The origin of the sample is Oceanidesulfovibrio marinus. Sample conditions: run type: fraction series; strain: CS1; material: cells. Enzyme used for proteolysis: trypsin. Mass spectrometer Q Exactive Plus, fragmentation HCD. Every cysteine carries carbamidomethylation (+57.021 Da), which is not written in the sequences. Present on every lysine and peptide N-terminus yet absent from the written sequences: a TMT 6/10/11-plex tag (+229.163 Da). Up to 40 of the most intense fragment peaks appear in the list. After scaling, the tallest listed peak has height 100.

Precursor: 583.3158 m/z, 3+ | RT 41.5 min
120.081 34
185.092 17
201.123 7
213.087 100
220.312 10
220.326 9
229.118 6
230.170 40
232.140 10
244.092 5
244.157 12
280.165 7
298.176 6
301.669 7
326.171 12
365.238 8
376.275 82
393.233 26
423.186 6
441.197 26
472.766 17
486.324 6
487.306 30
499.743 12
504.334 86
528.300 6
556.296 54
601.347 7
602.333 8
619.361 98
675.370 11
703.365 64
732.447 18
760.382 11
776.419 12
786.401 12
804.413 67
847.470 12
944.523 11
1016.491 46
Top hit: YYFTPDIDQK (high)
Modifications: only the fixed ones; Mass error: +1.2 ppm; Intensity explained: 93%; Cleavages seen: 9 of 9; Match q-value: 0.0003
Matched peaks: int. PD at 213.087; y3 at 619.361; y2 at 504.334; y1 at 376.275; b4 at 804.413; b3 at 703.365; b2 at 556.296; b6 at 1016.491; intact tag at 230.170; imm. F at 120.081; y2-NH3 at 487.306; b1 at 393.233; int. PDID at 441.197; y4 at 732.447; y6 2+ at 472.766; int. PD-CO at 185.092; y5 at 847.470; a4 at 776.419; b4-H2O at 786.401; y2-NH3 2+ at 244.157; int. PDI at 326.171; a3 at 675.370; y6 at 944.523; a1 at 365.238; y3-NH3 at 602.333; int. DI-CO at 201.123; y3-NH3 2+ at 301.669; y3-H2O at 601.347; int. DI at 229.118; a2 at 528.300; y2-H2O at 486.324; int. DQ at 244.092